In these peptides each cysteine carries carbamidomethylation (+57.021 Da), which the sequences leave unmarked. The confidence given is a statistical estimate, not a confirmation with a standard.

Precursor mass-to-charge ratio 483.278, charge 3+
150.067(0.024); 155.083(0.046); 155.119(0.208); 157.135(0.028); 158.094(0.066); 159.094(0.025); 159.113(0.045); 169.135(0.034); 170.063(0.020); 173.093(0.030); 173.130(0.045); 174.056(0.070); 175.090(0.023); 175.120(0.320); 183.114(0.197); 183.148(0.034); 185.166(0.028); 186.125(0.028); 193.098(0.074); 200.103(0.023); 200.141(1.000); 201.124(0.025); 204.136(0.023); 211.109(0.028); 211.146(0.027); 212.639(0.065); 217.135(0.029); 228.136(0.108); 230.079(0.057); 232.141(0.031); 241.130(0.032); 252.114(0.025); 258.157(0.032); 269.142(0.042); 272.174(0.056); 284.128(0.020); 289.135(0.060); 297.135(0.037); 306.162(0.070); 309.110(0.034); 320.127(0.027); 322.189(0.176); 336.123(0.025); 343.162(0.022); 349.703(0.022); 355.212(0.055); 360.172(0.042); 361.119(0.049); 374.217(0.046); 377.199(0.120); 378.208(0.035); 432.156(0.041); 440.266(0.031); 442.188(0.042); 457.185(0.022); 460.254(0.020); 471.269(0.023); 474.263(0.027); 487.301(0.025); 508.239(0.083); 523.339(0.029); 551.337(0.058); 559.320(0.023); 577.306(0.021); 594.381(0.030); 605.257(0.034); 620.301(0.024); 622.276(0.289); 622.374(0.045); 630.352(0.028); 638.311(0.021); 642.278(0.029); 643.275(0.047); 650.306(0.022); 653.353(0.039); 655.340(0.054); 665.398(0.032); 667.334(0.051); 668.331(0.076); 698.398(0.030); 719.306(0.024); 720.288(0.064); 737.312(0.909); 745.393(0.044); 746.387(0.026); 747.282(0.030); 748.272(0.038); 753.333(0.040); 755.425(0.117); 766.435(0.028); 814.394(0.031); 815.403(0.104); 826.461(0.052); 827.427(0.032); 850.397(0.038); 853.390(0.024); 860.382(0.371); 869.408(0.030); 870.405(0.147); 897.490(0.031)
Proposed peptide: TRPPVAAGAT(-h2o)GLAQR
Confidence: 40%
Annotation: y1 (175.120) | y3 (374.217) | y4 (487.301) | y7 (698.398) | y7^2+ (349.703) | y8 (755.425) | y8^2+ (378.208) | y9 (826.461) | y10 (897.490) | b2 (258.157) | b3 (355.212) | b5 (551.337) | b6 (622.374) | y1-NH3 (158.094) | b2-NH3 (241.130) | a5 (523.339)

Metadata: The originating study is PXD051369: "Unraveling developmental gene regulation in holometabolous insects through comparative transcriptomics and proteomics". The material is from Bombyx mori. Conditions of this sample: material: whole animal; time: egg, freshly laid (white); stage: egg. enzyme=trypsin. Run on Orbitrap Exploris 480, fragmented with HCD.